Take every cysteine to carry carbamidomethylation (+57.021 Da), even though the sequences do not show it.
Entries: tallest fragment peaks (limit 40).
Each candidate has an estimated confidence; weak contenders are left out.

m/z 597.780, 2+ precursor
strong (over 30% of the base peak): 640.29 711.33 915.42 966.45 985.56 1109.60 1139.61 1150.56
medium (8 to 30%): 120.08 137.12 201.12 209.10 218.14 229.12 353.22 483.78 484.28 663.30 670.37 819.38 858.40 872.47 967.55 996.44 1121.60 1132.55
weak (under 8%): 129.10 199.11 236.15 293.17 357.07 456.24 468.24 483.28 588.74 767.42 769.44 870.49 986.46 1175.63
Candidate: no confident match

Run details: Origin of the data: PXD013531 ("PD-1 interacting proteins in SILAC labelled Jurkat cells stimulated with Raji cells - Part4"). Taxon: Homo sapiens. Conditions of this sample: strain: Jurkat T cells with heavy-labelled Raji B cells; material: PD-1-OST affinity-purified complexes from cell lysate; extract: Strep-Tactin affinity purification. Digest: trypsin. Instrument | Orbitrap Fusion Lumos. Fragments with a clear isotope pattern were recalculated as singly charged ions.